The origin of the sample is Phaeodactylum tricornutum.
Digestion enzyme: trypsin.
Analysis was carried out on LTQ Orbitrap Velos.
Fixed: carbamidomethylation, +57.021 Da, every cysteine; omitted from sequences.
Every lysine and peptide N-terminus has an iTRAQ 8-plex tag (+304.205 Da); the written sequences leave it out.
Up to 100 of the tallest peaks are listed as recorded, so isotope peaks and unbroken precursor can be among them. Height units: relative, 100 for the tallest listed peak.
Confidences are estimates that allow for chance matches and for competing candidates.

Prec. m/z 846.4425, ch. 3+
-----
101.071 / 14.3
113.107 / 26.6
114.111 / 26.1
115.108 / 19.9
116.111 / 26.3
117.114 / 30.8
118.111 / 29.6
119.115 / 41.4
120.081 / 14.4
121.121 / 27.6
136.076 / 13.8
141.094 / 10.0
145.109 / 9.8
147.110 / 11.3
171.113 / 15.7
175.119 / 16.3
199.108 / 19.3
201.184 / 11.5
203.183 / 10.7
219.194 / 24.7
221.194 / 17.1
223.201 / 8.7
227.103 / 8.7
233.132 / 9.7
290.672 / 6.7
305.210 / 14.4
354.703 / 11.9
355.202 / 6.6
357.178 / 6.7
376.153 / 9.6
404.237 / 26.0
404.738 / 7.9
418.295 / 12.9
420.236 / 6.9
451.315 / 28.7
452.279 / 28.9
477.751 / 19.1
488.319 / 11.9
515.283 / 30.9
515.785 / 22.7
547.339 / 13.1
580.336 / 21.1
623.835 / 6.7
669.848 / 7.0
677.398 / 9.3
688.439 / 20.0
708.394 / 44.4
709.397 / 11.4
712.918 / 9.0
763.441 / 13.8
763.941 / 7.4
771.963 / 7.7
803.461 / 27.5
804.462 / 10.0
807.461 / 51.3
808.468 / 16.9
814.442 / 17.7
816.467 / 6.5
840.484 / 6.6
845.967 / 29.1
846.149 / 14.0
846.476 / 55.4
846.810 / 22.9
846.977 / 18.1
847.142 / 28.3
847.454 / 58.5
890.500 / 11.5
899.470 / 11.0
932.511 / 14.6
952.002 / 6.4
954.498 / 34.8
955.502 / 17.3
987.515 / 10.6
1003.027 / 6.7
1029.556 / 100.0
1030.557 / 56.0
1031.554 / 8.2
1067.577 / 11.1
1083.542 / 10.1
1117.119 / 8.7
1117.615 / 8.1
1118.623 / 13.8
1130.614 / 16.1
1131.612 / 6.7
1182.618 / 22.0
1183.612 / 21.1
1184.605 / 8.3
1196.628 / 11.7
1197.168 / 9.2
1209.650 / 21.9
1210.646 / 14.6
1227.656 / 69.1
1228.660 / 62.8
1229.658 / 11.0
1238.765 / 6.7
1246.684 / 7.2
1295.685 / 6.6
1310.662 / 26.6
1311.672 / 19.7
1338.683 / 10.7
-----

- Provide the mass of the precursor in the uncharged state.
  That works out to 2536.306 Da: (m/z − 1.00728) × 3.

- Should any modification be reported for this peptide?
  Yes, it is modified: oxidation on M5.

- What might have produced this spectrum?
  {"FQQVM[+15.9949]IDQPTPEDTVSILR": "99%"}

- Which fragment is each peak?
  101.07 imm Q
113.11 reporter ion
114.11 reporter ion
115.11 reporter ion
116.11 reporter ion
117.11 reporter ion
118.11 reporter ion
119.12 reporter ion
121.12 reporter ion
171.11 int. PT-CO
175.12 y1
199.11 int. PT
227.10 int. PE
305.21 tag ion
357.18 int. IDQ
376.15 int. M[+15.9949]ID
452.28 b1
488.32 y4
515.28 y9++
515.79 y9++ iso1
580.34 b2
669.85 y12-NH3++
688.44 y6
708.39 b3
709.40 b3 iso1
803.46 y7
804.46 y7 iso1
807.46 b4
808.47 b4 iso1
890.50 b5-CH4SO
932.51 y8
954.50 b5
955.50 b5 iso1
1029.56 y9
1030.56 y9 iso1
1031.55 y9 iso2
1067.58 b6
1130.61 y10
1131.61 y10 iso1
1182.62 b7
1183.61 b7 iso1
1184.61 b7 iso2
1209.65 y11-H2O
1210.65 y11-H2O iso1
1227.66 y11
1228.66 y11 iso1
1229.66 y11 iso2
1310.66 b8
1311.67 b8 iso1
1338.68 y12-NH3

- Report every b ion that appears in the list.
  b1, b2, b3, b4, b5, b6, b7 and b8.

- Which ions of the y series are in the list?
  y1, y4, y6, y7, y8, y9, y10 and y11.